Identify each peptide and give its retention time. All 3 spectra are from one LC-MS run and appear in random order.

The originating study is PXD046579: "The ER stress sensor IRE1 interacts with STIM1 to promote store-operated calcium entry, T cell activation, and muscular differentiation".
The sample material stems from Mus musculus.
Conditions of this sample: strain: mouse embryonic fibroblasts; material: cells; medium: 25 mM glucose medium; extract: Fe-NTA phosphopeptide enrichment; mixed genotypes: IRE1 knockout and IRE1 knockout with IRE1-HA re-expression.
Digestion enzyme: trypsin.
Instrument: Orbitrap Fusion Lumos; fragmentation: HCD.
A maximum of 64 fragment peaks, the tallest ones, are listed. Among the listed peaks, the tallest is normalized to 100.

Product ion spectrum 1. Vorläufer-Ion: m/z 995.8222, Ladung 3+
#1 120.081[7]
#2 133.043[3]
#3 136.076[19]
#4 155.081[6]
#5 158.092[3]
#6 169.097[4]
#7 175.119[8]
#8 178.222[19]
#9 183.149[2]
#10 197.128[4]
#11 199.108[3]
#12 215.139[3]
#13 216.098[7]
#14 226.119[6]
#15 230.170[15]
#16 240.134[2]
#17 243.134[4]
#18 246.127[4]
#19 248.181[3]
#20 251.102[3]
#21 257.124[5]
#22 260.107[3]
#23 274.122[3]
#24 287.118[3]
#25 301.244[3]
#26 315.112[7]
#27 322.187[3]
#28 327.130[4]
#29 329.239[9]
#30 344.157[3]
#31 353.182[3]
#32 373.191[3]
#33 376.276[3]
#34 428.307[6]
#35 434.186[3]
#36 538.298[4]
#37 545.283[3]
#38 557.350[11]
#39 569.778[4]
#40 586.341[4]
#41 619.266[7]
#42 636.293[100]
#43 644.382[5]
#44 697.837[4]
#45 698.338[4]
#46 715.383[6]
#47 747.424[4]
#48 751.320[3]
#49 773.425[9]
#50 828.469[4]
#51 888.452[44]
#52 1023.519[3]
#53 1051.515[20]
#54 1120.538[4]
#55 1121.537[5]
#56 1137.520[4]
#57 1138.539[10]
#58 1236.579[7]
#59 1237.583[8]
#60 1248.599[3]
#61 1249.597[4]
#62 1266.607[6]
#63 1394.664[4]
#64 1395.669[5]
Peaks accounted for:
636.293	y5
888.452	b6
1051.515	b7
136.076	immonium Y
230.170	cleaved tag
557.350	b3
1138.539	b8
773.425	b5
329.239	b1
1237.583	y10 iso1
175.119	y1
1236.579	y10
120.081	immonium F
619.266	y5-NH3
315.112	int. PGC[Carbamidomethyl]
216.098	int. SQ
428.307	b2
1266.607	b9
155.081	int. PG
644.382	b4
1121.537	b8-H2O iso1
257.124	int. QQ
1395.669	b10 iso1
1394.664	b10
1137.520	y9
1249.597	b9-H2O iso1
243.134	int. LE
246.127	int. C[Carbamidomethyl]L-CO
1120.538	b8-H2O
1248.599	b9-H2O
301.244	a1
751.320	y6
133.043	immonium C(cam)
251.102	int. YS
1023.519	a7
344.157	int. SQQ
215.139	int. LE-CO
158.092	y1-NH3
274.122	int. C[Carbamidomethyl]L
322.187	y2
260.107	int. VC[Carbamidomethyl]
373.191	int. IVC[Carbamidomethyl]
Top candidate: [TMT6plex]-VVESEDYSQQLEIVC[Carbamidomethyl]LIDPGC[Carbamidomethyl]FR, 99%
Recorded at 192.1 min

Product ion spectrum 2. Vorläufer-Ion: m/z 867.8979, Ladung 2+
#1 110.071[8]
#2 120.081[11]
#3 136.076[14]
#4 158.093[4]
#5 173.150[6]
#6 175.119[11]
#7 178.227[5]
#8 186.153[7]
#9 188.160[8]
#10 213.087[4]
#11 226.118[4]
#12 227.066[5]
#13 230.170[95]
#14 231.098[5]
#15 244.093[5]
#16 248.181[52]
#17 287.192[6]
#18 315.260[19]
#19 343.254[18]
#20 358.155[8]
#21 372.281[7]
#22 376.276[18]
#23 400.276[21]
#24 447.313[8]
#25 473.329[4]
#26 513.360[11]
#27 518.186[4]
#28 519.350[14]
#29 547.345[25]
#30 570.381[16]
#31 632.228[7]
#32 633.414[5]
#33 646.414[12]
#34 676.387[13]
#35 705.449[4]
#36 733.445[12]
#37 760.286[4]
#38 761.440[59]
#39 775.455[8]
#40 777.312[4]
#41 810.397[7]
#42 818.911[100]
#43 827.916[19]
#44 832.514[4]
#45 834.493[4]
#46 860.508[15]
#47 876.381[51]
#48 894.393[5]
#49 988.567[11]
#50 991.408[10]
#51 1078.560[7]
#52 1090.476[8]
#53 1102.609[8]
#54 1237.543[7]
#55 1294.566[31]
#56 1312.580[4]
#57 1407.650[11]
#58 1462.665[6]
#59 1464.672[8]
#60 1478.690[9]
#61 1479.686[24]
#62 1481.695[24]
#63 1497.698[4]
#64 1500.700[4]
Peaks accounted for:
818.911	p-H3PO4 2+
230.170	cleaved tag
761.440	b5
876.381	y7-H3PO4
1294.566	y11-H3PO4
547.345	b3
400.276	b2
315.260	a1
343.254	b1
860.508	b6
519.350	a3
646.414	b4
733.445	a5
988.567	b7
175.119	y1
120.081	immonium F
991.408	y8-H3PO4
1102.609	b8
1090.476	y9-H3PO4
372.281	a2
1237.543	y10-H3PO4
832.514	a6
158.093	y1-NH3
777.312	y6-H3PO4
Top candidate: [TMT6plex]-LGFVDVQNC[Carbamidomethyl]MS[Phospho]R, 99%
Recorded at 167.3 min

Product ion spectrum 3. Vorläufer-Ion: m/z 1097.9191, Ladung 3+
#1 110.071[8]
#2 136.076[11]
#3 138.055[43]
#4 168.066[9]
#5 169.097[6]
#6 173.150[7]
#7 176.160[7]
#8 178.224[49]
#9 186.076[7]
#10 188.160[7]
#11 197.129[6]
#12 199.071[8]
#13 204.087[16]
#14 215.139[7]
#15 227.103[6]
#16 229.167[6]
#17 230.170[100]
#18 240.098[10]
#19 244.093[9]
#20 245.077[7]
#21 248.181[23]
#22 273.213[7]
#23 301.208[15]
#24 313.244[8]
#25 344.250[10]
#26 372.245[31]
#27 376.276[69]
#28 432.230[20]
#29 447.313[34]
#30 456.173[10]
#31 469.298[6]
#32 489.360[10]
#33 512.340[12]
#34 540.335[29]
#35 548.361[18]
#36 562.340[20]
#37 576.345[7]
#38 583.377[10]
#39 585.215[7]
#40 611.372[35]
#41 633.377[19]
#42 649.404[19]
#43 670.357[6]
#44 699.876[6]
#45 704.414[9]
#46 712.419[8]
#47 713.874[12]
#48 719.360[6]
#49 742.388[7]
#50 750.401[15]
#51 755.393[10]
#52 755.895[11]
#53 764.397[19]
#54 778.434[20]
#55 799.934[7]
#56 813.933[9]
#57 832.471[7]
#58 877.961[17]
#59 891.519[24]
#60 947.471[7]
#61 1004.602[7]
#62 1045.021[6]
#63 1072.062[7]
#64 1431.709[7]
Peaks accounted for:
230.170	cleaved tag
376.276	y1
891.519	y5
778.434	y4
432.230	b2
764.397	b9 2+
877.961	b11 2+
713.874	b8 2+
755.895	b9-H2O 2+ iso1
136.076	immonium Y
755.393	b9-H2O 2+
489.360	y2
813.933	b10 2+
1004.602	y6
670.357	b7 2+
1045.021	b14 2+
Top candidate: [TMT6plex]-SDIK[TMT6plex]NYC[Carbamidomethyl]STVQYGNAQIIEC[Carbamidomethyl]LK[TMT6plex], 99%
Recorded at 170.8 min